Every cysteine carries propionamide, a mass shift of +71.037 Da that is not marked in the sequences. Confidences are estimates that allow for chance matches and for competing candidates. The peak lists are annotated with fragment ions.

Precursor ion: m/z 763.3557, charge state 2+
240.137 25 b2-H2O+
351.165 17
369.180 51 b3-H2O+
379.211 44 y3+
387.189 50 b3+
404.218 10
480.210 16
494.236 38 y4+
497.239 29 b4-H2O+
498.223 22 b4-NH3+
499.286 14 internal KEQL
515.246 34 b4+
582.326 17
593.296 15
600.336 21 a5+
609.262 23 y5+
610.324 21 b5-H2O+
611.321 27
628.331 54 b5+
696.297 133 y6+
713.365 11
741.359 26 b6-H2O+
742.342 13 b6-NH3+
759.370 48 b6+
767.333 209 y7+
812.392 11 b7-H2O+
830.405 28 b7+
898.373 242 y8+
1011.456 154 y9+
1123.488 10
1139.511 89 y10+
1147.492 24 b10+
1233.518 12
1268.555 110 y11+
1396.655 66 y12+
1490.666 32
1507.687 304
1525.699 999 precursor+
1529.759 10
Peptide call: EKEQLMASDDFGR (confidence 99%)
Molecular formula: C63H100N18O24S
Monoisotopic mass: 1524.6879 Da
Bond coverage: 10 of 12
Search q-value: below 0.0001
Source protein: Spectrin alpha chain, non-erythrocytic 1 (SPTAN1, Q13813)
Location: 273-285
Organism: Homo sapiens
Residues whose order the peaks leave open: F11-R13

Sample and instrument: Sampled organism(s): Homo sapiens. Conditions of this sample: material: cerebral cortex; clinical group: Alzheimer disease; extract: sarkosyl-insoluble fraction. Digestion protease: trypsin. Spectra from timsTOF Pro.